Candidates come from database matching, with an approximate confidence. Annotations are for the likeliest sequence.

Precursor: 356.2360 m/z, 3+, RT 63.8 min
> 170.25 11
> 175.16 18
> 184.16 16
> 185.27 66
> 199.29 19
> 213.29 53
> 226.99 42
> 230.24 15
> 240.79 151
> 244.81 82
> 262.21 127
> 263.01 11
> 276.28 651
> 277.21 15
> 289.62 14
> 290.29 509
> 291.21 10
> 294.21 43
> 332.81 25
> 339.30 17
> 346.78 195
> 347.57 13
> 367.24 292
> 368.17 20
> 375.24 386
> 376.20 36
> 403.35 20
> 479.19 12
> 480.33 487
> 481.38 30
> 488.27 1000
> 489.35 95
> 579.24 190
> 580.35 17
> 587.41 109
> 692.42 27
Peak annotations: 262.21 is y2, 375.24 is y3, 488.27 is y4, 244.81 is y4^2+, 587.41 is y5, 294.21 is y5^2+, 367.24 is b1, 480.33 is b2, 240.79 is b2^2+, 579.24 is b3, 290.29 is b3^2+, 692.42 is b4, 346.78 is b4^2+, 403.35 is b5^2+, 368.17 is b1 iso1, 376.20 is y3 iso1, 481.38 is b2 iso1, 489.35 is y4 iso1, 580.35 is b3 iso1
Possible sequences:
  [+229.1629]-HLVLLSR [very strong]
Modified residues: a TMT 6/10/11-plex tag on the N-terminus | Chemical formula: C46[13C]4H88N13[15N]O11 | Precursor error: +0.0 ppm | Explained intensity: 79% | Bond coverage: 5 of 6 | Species: Paratrimastix pyriformis | Measured neutral mass: 1065.686 Da

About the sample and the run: Sample: Paratrimastix pyriformis. The sample: material: cells; tmt channels: differential centrifugation subcellular fractions (LOPIT). Protein digestion was performed with trypsin. Instrument: Orbitrap Fusion; fragmentation: CID. Fragments were measured at unit resolution, so match them within 0.5 m/z.